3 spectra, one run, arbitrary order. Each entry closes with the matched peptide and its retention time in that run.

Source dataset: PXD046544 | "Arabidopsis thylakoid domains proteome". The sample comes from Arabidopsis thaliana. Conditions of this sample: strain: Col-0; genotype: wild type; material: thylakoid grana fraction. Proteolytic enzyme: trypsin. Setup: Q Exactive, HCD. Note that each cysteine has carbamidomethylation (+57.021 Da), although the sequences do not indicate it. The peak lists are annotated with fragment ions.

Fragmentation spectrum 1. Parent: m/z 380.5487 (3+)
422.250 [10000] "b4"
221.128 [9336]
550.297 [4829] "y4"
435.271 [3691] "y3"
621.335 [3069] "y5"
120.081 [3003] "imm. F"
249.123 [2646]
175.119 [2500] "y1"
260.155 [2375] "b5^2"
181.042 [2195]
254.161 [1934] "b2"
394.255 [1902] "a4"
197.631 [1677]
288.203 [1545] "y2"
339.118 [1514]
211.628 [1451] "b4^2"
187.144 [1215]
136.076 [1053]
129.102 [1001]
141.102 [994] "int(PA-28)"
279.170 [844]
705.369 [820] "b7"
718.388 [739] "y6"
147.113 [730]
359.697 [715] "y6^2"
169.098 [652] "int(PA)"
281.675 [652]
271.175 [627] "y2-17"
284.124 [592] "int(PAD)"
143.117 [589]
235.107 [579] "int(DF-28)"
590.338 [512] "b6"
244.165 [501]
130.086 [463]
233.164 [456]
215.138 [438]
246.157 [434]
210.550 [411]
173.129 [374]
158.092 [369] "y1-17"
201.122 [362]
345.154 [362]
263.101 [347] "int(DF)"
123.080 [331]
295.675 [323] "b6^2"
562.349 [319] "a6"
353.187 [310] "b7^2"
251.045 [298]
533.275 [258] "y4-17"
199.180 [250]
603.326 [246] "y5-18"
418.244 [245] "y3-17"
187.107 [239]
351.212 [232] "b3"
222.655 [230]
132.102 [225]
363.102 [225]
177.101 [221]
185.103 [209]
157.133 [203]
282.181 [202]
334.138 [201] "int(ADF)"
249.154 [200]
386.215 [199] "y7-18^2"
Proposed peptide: PRPAPADFLR (0.99)
Eluted at 26.0 min

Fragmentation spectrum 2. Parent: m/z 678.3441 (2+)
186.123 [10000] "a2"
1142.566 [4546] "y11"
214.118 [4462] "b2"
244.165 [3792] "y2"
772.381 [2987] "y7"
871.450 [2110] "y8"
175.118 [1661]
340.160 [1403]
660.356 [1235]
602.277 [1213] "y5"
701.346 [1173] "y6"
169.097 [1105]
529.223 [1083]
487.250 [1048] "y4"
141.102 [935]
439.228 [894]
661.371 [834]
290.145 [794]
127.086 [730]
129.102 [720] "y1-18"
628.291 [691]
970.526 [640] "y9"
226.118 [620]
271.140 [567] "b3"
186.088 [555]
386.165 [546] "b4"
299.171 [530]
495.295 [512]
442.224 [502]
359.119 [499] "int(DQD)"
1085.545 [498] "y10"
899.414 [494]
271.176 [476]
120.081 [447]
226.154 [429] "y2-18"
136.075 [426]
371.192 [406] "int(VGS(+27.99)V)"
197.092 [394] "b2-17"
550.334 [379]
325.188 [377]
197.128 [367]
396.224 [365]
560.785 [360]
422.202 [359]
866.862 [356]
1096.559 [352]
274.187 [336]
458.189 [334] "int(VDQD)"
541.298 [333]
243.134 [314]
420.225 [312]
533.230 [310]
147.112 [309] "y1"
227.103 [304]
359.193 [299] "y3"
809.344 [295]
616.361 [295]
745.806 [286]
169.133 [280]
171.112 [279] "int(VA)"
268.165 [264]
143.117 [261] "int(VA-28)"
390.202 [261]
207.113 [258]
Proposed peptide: NVGS(+27.99)VVAVDQDPK (0.90)
Eluted at 20.8 min

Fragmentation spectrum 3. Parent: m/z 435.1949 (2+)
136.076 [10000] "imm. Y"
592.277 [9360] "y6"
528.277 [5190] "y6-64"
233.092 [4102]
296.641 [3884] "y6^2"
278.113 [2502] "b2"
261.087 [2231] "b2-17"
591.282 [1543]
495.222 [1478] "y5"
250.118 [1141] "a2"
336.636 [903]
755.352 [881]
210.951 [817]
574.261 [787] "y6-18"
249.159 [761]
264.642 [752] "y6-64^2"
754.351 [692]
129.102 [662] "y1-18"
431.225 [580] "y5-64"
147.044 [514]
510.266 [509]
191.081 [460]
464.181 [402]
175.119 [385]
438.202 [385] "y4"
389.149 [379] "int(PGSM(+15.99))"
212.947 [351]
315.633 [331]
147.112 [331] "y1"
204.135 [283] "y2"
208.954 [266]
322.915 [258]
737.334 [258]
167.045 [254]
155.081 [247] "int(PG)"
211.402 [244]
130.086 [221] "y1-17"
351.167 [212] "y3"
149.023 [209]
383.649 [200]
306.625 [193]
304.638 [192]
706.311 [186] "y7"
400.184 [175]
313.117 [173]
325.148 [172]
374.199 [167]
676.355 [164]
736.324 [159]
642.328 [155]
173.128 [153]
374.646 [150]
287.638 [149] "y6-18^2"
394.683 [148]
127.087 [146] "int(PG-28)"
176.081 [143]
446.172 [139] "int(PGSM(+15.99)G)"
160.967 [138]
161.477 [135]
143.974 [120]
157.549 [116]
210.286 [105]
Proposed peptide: YNPGSM(+15.99)GK (0.99)
Eluted at 6.9 min